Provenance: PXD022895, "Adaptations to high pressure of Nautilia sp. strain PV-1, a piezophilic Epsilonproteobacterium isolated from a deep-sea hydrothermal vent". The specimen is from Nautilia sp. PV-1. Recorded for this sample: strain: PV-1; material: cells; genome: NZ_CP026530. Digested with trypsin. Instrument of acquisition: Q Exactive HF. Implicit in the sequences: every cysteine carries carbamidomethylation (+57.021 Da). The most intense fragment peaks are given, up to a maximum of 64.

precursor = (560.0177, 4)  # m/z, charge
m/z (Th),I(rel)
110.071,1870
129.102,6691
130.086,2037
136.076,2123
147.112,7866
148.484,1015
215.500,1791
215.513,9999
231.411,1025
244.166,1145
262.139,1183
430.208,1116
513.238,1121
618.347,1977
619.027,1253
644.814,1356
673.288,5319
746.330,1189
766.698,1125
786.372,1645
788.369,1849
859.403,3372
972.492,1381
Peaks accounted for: y1 (147.112) | y2 (262.139) | y6 (618.347) | y11(2+) (644.814) | y11(3+) (430.208) | b6 (673.288) | b7 (786.372) | y1-18 (129.102) | y1-17 (130.086) | immonium H (110.071) | immonium Y (136.076)
Interpretation: TREGNDLYHEM(ox)KESGVLDK
How sure: 90%
Molecular formula: C93H149N27O35S | Precursor error: -0.6 ppm | Cleavages seen: 6 of 18 | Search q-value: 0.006 | Measured neutral mass: 2236.042 Da